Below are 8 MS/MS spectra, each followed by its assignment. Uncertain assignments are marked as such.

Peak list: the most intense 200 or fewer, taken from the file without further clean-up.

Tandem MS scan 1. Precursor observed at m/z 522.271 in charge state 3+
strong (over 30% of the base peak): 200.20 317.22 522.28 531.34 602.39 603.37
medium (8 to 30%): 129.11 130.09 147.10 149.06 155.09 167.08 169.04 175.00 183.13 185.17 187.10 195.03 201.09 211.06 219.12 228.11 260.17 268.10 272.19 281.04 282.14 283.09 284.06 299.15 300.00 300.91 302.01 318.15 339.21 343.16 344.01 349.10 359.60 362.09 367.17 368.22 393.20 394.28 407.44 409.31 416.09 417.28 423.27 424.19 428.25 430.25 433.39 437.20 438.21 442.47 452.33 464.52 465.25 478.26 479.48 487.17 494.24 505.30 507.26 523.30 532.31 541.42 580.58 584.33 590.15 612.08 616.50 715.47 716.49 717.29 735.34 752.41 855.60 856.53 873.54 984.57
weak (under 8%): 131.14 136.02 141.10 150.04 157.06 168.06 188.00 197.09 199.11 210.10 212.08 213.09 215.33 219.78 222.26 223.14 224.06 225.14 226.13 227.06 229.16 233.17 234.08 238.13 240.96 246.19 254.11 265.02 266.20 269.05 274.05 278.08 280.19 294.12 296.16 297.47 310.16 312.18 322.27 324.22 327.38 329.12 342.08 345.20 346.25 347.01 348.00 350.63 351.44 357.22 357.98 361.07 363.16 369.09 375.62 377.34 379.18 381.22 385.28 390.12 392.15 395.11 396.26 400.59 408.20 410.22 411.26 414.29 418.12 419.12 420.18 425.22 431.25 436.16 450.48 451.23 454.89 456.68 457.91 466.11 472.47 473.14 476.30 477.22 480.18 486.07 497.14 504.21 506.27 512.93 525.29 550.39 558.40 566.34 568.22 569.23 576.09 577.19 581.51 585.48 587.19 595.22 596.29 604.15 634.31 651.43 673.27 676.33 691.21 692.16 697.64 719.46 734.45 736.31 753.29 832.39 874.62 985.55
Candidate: NLAS[Phospho]PEGTLATLGLK, medium; or NLASPEGT[Phospho]LATLGLK, very low
Source protein: DmX-like protein 2 (Dmxl2, Q8BPN8) | Residues: 1853-1867
Annotation (best match):
147.10,y1+ +K
260.17,y2+ +L
317.22,y3+ +G
430.25,y4+ +L
531.34,y5+ +T
602.39,y6+ +A
715.47,y7+ +L
873.54,y9+ +GT
228.11,b2+ +NL
299.15,b3+ +A
129.11,y1-H2O+
130.09,y1-NH3+
584.33,y6-H2O+
210.10,b2-H2O+
211.06,b2-NH3+
465.25,b5-H3PO4+
433.39,b9-H3PO4++
200.20,a2+
282.14,b3-NH3+ or b5++
431.25,y4+ M+1
532.31,y5+ M+1
603.37,y6+ M+1
716.49,y7+ M+1
874.62,y9+ M+1

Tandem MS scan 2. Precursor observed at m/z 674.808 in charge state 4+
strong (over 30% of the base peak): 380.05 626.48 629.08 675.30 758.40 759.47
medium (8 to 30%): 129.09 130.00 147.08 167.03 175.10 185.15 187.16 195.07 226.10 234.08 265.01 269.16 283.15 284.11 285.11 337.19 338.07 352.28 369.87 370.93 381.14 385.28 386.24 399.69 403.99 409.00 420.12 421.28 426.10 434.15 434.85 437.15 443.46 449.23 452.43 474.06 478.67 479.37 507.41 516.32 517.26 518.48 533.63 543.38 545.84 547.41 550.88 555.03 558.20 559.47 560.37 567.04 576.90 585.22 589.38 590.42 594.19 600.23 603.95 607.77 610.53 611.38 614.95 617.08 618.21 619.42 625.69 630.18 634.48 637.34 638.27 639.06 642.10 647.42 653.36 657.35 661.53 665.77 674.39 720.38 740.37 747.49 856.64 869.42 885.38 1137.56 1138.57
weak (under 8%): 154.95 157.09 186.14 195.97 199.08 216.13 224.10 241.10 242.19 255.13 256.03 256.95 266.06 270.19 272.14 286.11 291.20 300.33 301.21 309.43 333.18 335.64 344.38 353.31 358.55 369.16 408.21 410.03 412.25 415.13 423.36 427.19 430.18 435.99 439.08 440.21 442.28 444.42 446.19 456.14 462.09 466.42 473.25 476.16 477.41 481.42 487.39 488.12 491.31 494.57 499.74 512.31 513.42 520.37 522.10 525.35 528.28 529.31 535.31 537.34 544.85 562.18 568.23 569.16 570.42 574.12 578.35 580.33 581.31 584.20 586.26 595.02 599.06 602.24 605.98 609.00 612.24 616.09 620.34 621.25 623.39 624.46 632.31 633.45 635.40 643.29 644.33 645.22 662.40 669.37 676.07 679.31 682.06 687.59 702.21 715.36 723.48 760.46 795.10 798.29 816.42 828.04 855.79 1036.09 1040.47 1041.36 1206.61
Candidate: none found

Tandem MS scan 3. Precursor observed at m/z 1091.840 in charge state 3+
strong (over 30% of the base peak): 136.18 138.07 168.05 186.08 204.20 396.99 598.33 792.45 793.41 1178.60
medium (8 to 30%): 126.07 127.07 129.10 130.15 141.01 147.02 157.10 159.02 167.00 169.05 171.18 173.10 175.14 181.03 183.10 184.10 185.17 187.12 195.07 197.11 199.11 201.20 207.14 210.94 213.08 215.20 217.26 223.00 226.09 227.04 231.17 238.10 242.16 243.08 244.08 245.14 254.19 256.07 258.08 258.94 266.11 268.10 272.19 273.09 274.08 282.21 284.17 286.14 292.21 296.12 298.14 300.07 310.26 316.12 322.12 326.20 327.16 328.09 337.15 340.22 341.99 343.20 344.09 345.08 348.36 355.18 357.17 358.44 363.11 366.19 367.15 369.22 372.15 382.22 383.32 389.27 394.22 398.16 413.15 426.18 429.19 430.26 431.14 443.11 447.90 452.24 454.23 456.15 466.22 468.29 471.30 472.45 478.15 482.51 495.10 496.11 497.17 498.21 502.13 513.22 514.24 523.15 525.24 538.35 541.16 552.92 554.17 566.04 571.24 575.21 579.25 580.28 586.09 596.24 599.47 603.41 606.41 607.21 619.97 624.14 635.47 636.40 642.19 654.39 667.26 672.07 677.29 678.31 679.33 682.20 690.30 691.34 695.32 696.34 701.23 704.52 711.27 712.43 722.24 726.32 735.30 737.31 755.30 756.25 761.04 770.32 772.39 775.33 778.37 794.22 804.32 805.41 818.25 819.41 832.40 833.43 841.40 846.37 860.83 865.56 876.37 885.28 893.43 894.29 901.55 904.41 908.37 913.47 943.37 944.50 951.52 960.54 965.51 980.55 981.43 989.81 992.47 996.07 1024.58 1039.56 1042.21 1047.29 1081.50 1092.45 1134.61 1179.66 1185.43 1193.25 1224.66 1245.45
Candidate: no confident match

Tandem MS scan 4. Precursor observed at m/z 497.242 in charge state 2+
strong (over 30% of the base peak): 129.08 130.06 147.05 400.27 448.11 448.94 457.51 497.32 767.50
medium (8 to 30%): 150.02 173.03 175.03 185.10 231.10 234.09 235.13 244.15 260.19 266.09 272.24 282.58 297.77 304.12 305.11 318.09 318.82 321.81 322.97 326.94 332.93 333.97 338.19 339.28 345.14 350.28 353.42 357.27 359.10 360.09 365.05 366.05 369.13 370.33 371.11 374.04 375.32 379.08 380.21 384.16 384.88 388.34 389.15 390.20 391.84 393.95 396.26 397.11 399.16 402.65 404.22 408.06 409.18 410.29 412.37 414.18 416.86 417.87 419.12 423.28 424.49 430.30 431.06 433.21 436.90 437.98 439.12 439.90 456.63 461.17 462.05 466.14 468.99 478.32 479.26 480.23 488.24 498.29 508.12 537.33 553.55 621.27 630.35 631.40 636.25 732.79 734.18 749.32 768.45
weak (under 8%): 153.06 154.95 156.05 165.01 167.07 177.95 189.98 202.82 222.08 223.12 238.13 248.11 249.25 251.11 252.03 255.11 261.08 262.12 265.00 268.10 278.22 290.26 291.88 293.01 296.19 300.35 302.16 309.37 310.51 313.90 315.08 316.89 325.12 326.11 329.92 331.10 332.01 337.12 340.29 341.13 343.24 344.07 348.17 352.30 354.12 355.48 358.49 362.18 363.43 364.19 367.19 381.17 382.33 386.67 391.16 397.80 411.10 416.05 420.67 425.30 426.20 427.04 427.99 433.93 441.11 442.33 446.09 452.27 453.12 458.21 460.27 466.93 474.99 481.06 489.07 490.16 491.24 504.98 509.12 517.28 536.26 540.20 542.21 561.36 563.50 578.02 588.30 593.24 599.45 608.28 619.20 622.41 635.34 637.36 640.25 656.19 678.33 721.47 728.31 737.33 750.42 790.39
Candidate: KHSS[Phospho]DVLK, medium; or KHS[Phospho]SDVLK, very low
Source protein: Ras-specific guanine nucleotide-releasing factor 1 (Rasgrf1, P27671) | Residues: 820-827
Annotation (best match):
147.05,y1+ +K
260.19,y2+ +L
728.31,y6+
433.21,y7++ +H
266.09,b2+ +KH
734.18,b6+
129.08,y1-H2O+
630.35,y6-H3PO4+
767.50,y7-H3PO4+
248.11,b2-H2O+
636.25,b6-H3PO4+
749.32,b7-H3PO4+
448.11,prec-H3PO4++
631.40,y6-H3PO4+ M+1
637.36,b6-H3PO4+ M+1
750.42,b7-H3PO4+ M+1
768.45,y7-H3PO4+ M+1

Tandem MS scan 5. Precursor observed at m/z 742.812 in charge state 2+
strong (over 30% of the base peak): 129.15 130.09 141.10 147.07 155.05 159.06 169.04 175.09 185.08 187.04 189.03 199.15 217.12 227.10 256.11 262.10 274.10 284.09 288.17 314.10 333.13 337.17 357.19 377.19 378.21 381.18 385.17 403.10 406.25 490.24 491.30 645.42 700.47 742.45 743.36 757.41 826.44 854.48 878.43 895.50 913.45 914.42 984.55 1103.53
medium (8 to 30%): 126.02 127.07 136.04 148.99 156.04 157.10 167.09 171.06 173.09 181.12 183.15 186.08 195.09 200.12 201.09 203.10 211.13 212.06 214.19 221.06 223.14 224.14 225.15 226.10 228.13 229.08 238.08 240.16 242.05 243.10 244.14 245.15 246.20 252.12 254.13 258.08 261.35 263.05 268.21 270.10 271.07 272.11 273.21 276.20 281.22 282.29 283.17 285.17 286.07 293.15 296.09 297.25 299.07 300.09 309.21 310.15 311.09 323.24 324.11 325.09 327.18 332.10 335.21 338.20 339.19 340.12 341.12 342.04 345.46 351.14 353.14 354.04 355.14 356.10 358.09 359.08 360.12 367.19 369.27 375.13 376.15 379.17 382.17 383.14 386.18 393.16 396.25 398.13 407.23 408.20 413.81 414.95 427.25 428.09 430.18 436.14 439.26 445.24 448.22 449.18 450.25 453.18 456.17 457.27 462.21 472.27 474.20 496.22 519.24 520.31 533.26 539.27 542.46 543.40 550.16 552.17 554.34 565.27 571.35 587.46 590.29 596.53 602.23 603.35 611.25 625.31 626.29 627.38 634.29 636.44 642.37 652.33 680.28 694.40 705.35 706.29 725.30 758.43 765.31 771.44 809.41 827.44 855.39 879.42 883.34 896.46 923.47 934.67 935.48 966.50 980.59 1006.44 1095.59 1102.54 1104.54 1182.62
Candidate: ADSEASS[Phospho]GPLLDDK, medium; or ADSEAS[Phospho]SGPLLDDK, very low
Source protein: SLIT-ROBO Rho GTPase-activating protein 3 (Srgap3, Q812A2) | Residues: 815-828
Annotation (best match):
147.07,y1+ +K
262.10,y2+ +D
377.19,y3+ +D
490.24,y4+ +L
603.35,y5+ +L
700.47,y6+ +P
757.41,y7+ +G
187.04,b2+ +AD
274.10,b3+ +S
403.10,b4+ +E
474.20,b5+ +A
245.15,y2-NH3+
472.27,y4-H2O+
826.44,y8-H3PO4+
913.45,y9-H3PO4+
984.55,y10-H3PO4+
169.04,b2-H2O+
256.11,b3-H2O+
385.17,b4-H2O+
456.17,b5-H2O+
159.06,a2+
375.13,a4+
533.26,a6+
386.18,b4-H2O+ M+1
758.43,y7+ M+1
827.44,y8-H3PO4+ M+1
914.42,y9-H3PO4+ M+1

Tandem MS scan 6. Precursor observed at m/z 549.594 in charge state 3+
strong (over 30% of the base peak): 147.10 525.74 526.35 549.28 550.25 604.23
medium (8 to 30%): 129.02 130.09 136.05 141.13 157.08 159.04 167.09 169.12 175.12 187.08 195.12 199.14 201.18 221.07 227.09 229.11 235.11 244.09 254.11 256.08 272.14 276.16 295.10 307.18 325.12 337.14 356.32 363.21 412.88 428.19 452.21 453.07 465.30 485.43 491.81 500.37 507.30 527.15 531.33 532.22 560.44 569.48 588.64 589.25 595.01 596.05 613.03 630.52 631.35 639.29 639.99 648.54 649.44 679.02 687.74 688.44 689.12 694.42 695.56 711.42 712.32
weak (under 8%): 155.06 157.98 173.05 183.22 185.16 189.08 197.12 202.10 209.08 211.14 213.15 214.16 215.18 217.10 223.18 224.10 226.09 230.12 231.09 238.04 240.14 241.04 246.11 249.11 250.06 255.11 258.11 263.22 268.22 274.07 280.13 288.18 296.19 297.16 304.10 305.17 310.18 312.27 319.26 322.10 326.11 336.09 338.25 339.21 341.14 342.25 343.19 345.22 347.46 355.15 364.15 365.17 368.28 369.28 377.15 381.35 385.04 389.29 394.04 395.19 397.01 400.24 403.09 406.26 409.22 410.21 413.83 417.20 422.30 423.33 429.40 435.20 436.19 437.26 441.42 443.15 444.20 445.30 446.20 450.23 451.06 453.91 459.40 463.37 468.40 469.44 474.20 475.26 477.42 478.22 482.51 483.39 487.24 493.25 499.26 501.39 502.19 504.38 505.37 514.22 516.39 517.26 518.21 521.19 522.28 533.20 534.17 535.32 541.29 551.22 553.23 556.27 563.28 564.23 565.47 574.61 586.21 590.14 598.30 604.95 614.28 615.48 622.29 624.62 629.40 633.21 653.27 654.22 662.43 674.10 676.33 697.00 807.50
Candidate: SS[Phospho]PASSPELPWRPR, medium; or S[Phospho]SPASSPELPWRPR, very low; or SSPASS[Phospho]PELPWRPR, very low
Source protein: Protein FAM53C (Fam53c, Q8BXQ8) | Residues: 250-263
Annotation (best match):
175.12,y1+ +R
272.14,y2+ +P
428.19,y3+ +R
711.42,y5+ +PW
525.74,y8++ +PEL
613.03,y10++ +SS
648.54,y11++ +A
688.44,b12++
363.21,b8-H3PO4++
157.08,b2-H3PO4+ or y1-H2O+
254.11,b3-H3PO4+ or y2-H2O+
694.42,y5-NH3+ or b7+
159.04,imm W

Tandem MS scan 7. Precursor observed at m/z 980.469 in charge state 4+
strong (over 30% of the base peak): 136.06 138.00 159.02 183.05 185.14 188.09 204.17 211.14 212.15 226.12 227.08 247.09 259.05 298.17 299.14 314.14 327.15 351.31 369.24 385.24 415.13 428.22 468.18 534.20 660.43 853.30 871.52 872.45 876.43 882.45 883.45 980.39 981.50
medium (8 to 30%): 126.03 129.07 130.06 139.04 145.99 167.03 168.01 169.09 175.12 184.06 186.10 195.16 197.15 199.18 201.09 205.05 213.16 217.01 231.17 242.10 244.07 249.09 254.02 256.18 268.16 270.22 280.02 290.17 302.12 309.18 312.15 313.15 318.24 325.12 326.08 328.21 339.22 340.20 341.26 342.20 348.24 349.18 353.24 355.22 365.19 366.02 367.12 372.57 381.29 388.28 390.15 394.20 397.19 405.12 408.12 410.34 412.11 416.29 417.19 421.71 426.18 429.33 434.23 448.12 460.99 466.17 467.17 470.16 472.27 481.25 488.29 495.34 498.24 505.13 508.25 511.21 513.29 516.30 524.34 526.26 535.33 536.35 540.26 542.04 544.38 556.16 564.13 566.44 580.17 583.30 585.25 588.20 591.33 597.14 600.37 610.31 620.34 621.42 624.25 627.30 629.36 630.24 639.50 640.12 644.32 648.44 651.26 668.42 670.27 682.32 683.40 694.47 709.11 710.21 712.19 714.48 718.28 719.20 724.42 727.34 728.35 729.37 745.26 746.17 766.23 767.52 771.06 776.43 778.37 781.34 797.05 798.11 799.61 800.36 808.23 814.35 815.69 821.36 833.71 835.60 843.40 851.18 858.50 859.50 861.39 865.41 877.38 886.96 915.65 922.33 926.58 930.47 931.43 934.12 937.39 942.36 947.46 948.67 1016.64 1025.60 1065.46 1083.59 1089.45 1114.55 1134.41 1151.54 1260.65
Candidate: no confident match

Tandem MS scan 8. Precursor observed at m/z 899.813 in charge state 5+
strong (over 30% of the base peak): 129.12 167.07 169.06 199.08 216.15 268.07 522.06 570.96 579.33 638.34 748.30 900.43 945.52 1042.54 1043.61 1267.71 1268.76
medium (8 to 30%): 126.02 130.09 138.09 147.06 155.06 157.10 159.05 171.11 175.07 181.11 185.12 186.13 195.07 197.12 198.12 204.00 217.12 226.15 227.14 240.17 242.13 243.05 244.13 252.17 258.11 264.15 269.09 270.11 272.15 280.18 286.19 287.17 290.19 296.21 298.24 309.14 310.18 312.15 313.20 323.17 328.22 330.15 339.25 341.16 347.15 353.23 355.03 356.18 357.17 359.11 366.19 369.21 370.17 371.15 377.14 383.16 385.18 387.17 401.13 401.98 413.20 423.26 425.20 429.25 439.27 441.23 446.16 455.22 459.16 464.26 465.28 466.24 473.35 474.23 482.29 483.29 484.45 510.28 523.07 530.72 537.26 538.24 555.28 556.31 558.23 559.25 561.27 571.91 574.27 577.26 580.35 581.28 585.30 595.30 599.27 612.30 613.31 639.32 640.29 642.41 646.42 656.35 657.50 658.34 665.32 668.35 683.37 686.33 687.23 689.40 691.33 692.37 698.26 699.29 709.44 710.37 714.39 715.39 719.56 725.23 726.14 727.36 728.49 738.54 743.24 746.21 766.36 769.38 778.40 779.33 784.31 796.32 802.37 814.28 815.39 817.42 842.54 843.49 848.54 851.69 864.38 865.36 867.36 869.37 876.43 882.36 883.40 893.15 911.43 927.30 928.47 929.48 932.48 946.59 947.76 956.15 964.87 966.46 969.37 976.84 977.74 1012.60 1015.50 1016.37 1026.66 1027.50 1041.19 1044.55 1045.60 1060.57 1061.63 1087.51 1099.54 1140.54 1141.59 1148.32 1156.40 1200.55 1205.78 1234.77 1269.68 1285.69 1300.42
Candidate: unknown

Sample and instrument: The sample was prepared from Mus musculus. Analysis was carried out on Orbitrap Fusion Lumos. Fragment m/z values are accurate only to about 0.5.